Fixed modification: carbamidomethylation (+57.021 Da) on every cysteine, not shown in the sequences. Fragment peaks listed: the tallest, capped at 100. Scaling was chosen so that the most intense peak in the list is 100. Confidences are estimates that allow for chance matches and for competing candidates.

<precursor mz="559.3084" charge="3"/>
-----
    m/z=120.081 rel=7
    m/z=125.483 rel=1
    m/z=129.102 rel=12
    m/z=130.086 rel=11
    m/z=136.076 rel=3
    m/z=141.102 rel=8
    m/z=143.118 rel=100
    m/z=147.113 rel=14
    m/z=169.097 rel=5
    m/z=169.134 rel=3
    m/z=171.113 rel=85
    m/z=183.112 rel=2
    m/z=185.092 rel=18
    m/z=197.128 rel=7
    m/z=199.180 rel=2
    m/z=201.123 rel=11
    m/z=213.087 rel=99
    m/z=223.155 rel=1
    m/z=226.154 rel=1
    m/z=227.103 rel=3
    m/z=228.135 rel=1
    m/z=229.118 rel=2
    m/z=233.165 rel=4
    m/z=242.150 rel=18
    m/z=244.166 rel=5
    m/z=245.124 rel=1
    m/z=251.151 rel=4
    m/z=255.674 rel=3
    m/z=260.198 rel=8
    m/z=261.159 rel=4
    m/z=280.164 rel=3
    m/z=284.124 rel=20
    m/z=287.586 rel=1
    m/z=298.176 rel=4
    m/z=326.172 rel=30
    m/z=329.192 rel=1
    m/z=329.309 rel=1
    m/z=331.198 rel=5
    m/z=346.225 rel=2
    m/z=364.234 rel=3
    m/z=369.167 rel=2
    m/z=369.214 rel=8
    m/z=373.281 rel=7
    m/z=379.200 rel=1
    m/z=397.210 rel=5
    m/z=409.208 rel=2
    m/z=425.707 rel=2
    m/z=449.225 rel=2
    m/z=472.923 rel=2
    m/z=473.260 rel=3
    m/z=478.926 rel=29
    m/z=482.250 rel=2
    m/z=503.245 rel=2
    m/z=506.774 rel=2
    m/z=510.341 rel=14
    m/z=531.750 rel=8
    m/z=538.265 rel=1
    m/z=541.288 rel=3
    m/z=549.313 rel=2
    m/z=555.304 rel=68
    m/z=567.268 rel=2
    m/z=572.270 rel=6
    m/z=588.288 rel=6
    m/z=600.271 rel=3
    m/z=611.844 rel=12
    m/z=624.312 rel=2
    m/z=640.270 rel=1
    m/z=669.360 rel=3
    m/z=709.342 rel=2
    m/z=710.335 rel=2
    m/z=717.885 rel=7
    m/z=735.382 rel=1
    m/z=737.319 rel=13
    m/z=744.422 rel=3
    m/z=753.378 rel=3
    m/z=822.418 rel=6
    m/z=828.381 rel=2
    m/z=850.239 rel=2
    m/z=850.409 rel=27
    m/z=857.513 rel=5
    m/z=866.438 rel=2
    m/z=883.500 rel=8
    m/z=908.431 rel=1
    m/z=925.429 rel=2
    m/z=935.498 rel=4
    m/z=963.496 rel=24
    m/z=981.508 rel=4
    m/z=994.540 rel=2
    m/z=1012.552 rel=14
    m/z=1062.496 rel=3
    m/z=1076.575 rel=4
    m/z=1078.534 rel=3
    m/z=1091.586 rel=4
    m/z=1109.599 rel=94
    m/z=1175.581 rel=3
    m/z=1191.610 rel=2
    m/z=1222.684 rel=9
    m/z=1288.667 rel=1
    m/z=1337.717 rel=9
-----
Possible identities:
1. GLAPDLPED(-18.01)LYHLIK	80%
Precursor neutral mass: 1674.903 Da
Annotated peaks:
143.118  a2
213.087  int(PD)
1109.599  y9
171.113  b2
555.304  y9++
326.172  int(PDL)
478.926  y12+++
284.124  int(APD)
242.150  b3
185.092  int(PD-CO)
147.113  y1
1012.552  y8
510.341  y4
611.844  y10++
129.102  y1-H2O
201.123  int(DL-CO)
130.086  y1-NH3
1337.717  y11
1222.684  y10
883.500  y7
141.102  int(AP-CO)
260.198  y2
717.885  y12++
373.281  y3
397.210  int(LAPD)
169.097  int(AP)
251.151  int(HL)
1091.586  y9-H2O
136.076  imm(Y)
255.674  y4++
600.271  int(PED(-18.01)LY)
669.360  y11++
227.103  int(PE)
364.234  int(HLI)
229.118  int(DL)
994.540  y8-H2O
506.774  y8++
223.155  int(HL-CO)

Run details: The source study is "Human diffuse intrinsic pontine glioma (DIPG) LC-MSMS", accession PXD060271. The sample originates from Homo sapiens. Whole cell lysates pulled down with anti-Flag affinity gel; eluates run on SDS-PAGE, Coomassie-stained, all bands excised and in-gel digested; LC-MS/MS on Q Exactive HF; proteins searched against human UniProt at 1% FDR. Sample conditions: material: cells; extract: anti-Flag immunoprecipitation. The protease here was trypsin. These are HCD spectra acquired on Q Exactive HF.